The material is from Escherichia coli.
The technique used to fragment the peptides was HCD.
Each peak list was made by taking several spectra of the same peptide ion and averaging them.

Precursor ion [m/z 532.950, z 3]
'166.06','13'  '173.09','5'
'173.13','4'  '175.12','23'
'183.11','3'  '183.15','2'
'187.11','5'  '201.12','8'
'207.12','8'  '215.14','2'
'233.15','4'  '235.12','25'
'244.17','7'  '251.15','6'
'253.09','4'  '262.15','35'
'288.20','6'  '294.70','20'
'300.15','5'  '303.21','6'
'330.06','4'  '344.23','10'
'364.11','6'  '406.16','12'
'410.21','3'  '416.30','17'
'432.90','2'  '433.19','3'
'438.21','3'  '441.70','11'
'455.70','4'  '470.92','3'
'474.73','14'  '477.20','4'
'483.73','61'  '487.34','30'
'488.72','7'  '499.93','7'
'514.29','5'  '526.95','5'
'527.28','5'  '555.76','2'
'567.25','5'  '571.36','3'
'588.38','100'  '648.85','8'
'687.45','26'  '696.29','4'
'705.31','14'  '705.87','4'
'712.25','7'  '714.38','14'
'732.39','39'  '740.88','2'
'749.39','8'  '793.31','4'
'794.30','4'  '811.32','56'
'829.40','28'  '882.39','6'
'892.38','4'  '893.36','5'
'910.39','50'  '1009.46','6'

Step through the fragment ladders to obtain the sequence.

The precursor's neutral mass is 1595.828 Da, given m/z 532.950 and charge 3+.

y series (read from the C-terminus; start 19.018, water plus a proton):
y1 175.12: +156.10 = R
y2 303.21: +128.09 = K
y3 416.30: +113.09 = L/I
y4 487.34: +71.04 = A
y5 588.38: +101.04 = T
y6 687.45: +99.07 = V
Last y ion to whole peptide (MH+): 909.39 = an unread stretch

b series, N-terminal end first, starting from the mass of a proton (1.007):
b2 187.11: +186.10 = possibly S + V
b4 438.21: +251.10 = possibly H + N
b5 567.25: +129.04 = E
b6 696.29: +129.04 = E
b7 811.32: +115.03 = D
b8 910.39: +99.07 = V
b9 1009.46: +99.07 = V

These singly charged ions give only part of the sequence: <186.10><251.10>EEDVVTALKR. Leu and Ile weigh the same, so both are written L.

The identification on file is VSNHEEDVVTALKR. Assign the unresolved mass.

Gap 186.10 -> VS (186.100)
Gap 251.10 -> NH (251.102)
Calculated mass 1595.827 Da; observed 1595.828 Da.

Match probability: 99%
Assigned peaks: 173.09: internal-TA; 173.13: internal-VT-CO; 175.12: y1; 183.11: internal-VT-H2O; 187.11: b2; 201.12: internal-VT; 244.17: y4(2+); 294.70: y5(2+); 303.21: y2; 344.23: y6(2+); 406.16: b7(2+); 410.21: a4; 416.30: y3; 432.90: y11(3+); 438.21: b4; 455.70: b8(2+); 470.92: y12(3+); 487.34: y4; 499.93: y13(3+); 526.95: precursor-H2O(3+); 527.28: precursor-NH3(3+); 555.76: b10(2+); 567.25: b5; 571.36: y5-NH3; 588.38: y5; 648.85: y11(2+); 687.45: y6; 696.29: b6; 705.87: y12(2+); 740.88: y13-NH3(2+); 749.39: y13(2+); 793.31: b7-H2O; 794.30: b7-NH3; 811.32: b7; 882.39: a8; 892.38: b8-H2O; 893.36: b8-NH3; 910.39: b8; 1009.46: b9